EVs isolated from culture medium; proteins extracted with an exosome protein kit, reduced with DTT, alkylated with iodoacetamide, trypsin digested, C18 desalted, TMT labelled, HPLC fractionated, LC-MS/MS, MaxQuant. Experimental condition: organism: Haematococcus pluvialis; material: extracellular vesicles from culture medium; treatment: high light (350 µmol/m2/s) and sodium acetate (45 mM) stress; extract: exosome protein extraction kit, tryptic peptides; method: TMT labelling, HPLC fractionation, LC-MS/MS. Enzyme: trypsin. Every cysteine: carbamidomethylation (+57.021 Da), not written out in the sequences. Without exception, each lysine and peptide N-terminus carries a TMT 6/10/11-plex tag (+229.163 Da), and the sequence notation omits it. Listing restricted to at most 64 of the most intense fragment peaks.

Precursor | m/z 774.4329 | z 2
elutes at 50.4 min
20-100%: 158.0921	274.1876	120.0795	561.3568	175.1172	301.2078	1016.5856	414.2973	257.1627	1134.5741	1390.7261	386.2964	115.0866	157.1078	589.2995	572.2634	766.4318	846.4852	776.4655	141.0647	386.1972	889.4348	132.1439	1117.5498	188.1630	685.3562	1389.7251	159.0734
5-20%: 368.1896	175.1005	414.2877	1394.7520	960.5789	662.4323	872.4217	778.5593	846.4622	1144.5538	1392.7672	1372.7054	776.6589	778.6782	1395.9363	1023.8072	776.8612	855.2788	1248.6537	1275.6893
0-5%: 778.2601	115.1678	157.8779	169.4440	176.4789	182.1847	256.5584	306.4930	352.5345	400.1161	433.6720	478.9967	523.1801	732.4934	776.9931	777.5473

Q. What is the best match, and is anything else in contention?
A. ALFVDALGEEVR
How sure: firm
Could also be: n/a

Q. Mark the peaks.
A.
| m/z | ion |
|---|---|
| 175.1172 | y1 |
| 274.1876 | y2 |
| 589.2995 | y5 |
| 1134.5741 | y10 |
| 301.2078 | b1 |
| 414.2877 | b2 |
| 561.3568 | b3 |
| 846.4852 | b6 |
| 1016.5856 | b8 |
| 157.1078 | y1-18 |
| 158.0921 | y1-17 |
| 257.1627 | y2-17 |
| 386.1972 | y3-17 |
| 572.2634 | y5-17 |
| 685.3562 | y6-17 |
| 1117.5498 | y10-17 |
| 386.2964 | a2 |
| 120.0795 | imm F |

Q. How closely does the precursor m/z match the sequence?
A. Calculated m/z 774.4352 implies an error of -2.9 ppm.

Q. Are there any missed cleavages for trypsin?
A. Missed sites: 0.

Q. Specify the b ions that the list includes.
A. b1, b2, b3, b6 and b8.

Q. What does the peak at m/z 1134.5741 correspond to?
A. The m/z 1134.5741 peak is y10, meaning the last 10 residues (FVDALGEEVR), charge 1+.